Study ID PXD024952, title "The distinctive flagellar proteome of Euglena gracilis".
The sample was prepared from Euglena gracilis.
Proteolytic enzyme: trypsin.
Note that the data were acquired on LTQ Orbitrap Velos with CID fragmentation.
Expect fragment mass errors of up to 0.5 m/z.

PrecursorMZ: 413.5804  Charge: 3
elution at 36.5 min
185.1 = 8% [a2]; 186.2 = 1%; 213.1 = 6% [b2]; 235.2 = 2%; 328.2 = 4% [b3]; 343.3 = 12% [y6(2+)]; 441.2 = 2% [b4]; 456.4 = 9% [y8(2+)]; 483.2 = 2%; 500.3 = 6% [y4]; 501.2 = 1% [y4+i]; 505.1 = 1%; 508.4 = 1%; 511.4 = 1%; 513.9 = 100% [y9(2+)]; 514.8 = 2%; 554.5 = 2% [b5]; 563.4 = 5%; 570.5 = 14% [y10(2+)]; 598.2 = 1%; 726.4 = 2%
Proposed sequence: VLDILGKPNNR [99%]
Mods: none
Calculated mass: 1237.7143 Da
Error: +4.1 ppm
Source protein: Pyruvate dehydrogenase [NADP(+)], mitochondrial (PNO, Q94IN5)
Position in protein: 1513-1523
Observed mass: 1237.719 Da